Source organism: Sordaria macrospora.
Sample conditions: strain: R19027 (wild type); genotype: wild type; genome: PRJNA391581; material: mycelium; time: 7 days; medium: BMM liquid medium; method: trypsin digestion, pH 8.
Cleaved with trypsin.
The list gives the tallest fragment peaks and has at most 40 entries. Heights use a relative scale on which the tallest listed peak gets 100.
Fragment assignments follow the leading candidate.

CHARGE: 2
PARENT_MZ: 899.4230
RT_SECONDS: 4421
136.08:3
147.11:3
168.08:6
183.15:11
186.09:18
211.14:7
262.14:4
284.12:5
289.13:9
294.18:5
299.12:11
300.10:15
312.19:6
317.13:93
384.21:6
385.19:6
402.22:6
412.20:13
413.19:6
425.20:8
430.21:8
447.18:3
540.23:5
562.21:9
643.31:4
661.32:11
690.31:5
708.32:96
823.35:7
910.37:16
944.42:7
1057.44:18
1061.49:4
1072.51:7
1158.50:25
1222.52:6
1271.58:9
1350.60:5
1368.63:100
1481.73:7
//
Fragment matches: 147.11 y1+ +K; 262.14 y2+ +D; 425.20 y3+ +Y; 540.23 y4+ +D; 708.32 y6+ +PA; 823.35 y7+ +D; 910.37 y8+ +S; 1057.44 y9+ +F; 1158.50 y10+ +T; 1271.58 y11+ +L; 1368.63 y12+ +P; 186.09 b2+ +QG; 317.13 b3+ +M; 430.21 b4+ +L; 690.31 y6-H2O+; 447.18 y8-NH3++; 168.08 b2-H2O+; 299.12 b3-H2O+; 300.10 b3-NH3+; 412.20 b4-H2O+; 413.19 b4-NH3+; 1072.51 b10-H2O+; 289.13 a3+; 402.22 a4+; 183.15 LP-CO internal; 211.14 LP internal; 284.12 DPA internal; 294.18 PLT-H2O internal; 312.19 PLT internal; 562.21 PADYD internal; 661.32 PLTFSD internal; 136.08 immonium Y
Suggested sequence: QGMLPLTFSDPADYDK 0.99
PTMs: none
Chemical formula: C80H120N18O27S
Theoretical neutral mass: 1796.8291 Da
Explained intensity: 92%
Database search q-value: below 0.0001
Species: Sordaria macrospora